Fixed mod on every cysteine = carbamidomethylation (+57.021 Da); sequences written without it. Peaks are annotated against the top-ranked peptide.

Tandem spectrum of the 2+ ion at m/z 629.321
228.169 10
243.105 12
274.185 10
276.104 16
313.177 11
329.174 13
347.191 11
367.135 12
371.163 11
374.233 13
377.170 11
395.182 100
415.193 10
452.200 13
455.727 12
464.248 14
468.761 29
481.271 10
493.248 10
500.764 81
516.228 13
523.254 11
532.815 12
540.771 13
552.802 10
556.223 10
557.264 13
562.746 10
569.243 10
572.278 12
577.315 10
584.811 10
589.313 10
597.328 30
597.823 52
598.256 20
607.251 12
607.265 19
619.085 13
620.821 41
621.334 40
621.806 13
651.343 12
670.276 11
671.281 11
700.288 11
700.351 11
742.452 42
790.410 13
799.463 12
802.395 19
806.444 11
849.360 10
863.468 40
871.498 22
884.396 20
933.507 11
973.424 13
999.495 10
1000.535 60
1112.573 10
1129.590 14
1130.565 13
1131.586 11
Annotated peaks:
y3: 374.233
y7: 806.444
y8: 863.468
y9: 1000.535
y9²⁺: 500.764
b3: 395.182
b4: 452.200
b6: 670.276
b8: 884.396
y8-CH4SO: 799.463
y10-H2O²⁺: 584.811
b3-H2O: 377.170
prec-CH4SO²⁺: 597.328
prec-NH3²⁺: 620.821
What it could be:
- AWHGM(+15.99)ATLLNK, near certain, 99%
Theoretical neutral mass: 1256.6336 Da | Share of listed intensity explained: 38% | Source protein: Kelch-like protein 22 (KLHL22, Q53GT1) | Residues: 484-494 | Measured neutral mass: 1256.627 Da | Stretches of unproven order: A1-W2, M5-A6, T7-L8, L9-K11
Likely interfering peptide: KEEELQAALAR, charge 2, m/z 629.34; its peaks: b4 516.228, y7 742.452, y8 871.498, y10 1129.590

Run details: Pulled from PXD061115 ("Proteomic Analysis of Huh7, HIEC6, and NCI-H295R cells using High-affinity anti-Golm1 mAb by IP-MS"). The sample originates from Homo sapiens. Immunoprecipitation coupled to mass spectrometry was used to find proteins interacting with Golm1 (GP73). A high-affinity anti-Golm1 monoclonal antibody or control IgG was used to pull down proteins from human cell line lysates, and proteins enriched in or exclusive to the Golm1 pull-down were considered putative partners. Experimental condition: strain: NCI-H295R; treatment: control IgG pull-down; extract: immunoprecipitation. The protease here was trypsin. Mass spectrometer: Bruker Daltonics timsTOF series.